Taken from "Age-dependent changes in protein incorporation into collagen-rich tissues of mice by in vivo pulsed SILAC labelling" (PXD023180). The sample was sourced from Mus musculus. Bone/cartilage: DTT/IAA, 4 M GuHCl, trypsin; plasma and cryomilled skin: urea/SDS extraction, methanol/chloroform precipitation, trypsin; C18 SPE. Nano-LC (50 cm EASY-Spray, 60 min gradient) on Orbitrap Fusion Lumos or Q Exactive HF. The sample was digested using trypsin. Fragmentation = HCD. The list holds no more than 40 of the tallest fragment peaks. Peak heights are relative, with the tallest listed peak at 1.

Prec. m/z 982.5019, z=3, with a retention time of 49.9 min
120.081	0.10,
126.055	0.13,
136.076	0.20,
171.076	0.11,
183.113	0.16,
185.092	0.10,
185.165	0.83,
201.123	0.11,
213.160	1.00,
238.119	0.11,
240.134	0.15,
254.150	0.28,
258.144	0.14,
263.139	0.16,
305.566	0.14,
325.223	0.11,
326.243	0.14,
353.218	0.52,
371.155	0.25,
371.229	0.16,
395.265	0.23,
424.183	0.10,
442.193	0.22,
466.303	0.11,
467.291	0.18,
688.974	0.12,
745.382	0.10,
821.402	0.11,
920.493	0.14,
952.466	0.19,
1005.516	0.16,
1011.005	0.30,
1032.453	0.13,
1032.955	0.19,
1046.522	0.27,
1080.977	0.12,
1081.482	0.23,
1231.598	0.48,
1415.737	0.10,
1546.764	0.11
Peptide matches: {"VIISAPSADAPMFVMGVNHEK(+6)YDNSLK(+6)": "90%"}
Modified residues: a heavy SILAC label on K21 and a heavy SILAC label on K27
Chemical formula: C118[13C]12H205N33O40S2
Monoisotopic mass: 2944.4866 Da
Precursor mass error: -0.9 ppm
Residues the ladder does not order: V1-I2, S4-A5, P6-D9, P11-V14, G16-K21, Y22-D23, N24-K27
Annotation: F immonium (120.081), Y immonium (136.076), int IS-H2O (183.113), int PS (185.092), a_2 (185.165), int IS (201.123), b_2 (213.160), b_3 (326.243), int PSAD (371.155), b_4-H2O (395.265), int PSADA (442.193), b_5-H2O (466.303), y_4 (467.291), y_6 (745.382), y_17++ (1011.005), y_18++ (1046.522), y_22++ (1231.598), y_12 (1415.737), y_13 (1546.764)